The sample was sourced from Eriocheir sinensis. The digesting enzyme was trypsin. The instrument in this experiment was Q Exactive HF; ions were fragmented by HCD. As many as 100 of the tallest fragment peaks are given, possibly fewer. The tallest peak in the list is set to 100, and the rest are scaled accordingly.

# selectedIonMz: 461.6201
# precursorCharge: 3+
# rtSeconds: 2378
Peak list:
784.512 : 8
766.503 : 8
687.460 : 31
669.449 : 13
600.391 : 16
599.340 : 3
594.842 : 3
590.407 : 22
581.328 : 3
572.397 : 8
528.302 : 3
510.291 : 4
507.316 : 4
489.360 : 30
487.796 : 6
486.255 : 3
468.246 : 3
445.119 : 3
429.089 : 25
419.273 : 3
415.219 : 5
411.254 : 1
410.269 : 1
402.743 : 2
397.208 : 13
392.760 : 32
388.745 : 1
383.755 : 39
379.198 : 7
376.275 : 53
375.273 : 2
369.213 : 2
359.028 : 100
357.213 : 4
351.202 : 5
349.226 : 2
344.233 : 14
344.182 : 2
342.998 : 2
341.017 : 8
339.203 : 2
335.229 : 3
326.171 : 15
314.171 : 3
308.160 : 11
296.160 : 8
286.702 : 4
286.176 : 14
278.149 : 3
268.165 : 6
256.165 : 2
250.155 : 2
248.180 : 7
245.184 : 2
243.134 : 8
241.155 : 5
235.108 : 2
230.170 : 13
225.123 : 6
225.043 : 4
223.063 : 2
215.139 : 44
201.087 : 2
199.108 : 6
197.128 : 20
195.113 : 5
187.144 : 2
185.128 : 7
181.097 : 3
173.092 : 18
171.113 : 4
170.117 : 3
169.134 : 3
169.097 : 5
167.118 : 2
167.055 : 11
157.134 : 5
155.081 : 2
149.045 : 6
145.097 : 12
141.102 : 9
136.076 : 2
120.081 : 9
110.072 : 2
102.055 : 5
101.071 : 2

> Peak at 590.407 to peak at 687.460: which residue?
The gap is 97.053, which matches proline (P), residue mass 97.053.

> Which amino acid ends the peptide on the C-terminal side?
Lysine (K).

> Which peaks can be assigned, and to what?
102.055	a1
141.102	int. AP-CO
145.097	int. TA-CO
155.081	int. TA-H2O
157.134	int. AL-CO
167.118	int. PP-CO
169.097	int. AP
171.113	int. PT-CO
173.092	int. TA
181.097	int. PT-H2O
185.128	int. AL
195.113	int. PP
199.108	int. PT
215.139	a2
225.123	b2-H2O
230.170	intact tag
243.134	b2
245.184	y2^2
256.165	int. ALA
268.165	int. ITA-H2O
278.149	int. PPT-H2O
286.176	int. ITA
286.702	y3-H2O^2
296.160	int. PPT
326.171	b3-H2O
335.229	y4-H2O^2
344.182	b3
344.233	y4^2
357.213	int. TALA
376.275	y1
383.755	y5-H2O^2
392.760	y5^2
397.208	b4-H2O
415.219	b4
419.273	y6-H2O^2
489.360	y2
510.291	b5-H2O
528.302	b5
572.397	y3-H2O
581.328	b6-H2O
590.407	y3
599.340	b6
669.449	y4-H2O
687.460	y4
766.503	y5-H2O
784.512	y5

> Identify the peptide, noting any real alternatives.
EITALAPPTIK(+229.16)
Confidence: 99%
Alternatives: none found